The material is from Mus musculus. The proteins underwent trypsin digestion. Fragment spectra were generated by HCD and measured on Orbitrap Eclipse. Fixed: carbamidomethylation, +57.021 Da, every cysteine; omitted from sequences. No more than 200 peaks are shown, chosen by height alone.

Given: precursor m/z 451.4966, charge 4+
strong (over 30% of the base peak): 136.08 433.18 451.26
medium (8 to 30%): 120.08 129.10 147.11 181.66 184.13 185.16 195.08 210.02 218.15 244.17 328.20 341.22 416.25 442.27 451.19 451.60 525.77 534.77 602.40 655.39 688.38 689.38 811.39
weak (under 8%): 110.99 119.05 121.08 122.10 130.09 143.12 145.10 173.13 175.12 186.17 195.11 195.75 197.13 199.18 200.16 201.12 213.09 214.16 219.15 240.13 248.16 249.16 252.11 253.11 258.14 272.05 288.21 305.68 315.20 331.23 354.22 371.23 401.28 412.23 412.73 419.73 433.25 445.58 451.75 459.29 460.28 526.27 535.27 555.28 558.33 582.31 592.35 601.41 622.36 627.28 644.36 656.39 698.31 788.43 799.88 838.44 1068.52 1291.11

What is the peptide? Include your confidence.
EKLAREEPDIYQIAK (near certain)

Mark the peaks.
y1 at 147.11, y2 at 218.15, y3 at 331.23, y4 at 459.29, y5 at 622.36, b2 at 258.14, b3 at 371.23, b4 at 442.27, b9 at 1068.52, b9++ at 534.77, y1-H2O at 129.10, y1-NH3 at 130.09, y2-NH3 at 201.12, b2-H2O at 240.13, b7-H2O at 838.44, b7-H2O++ at 419.73, b9-H2O++ at 525.77, b10-H2O++ at 582.31, Imm-Y at 136.08, b9-H2O++ 13C at 526.27, b9++ 13C at 535.27

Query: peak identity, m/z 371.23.
m/z 371.23 is due to b3, that is, the first 3 residues (EKL), charge 1+.

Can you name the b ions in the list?
b2, b3, b4 and b9.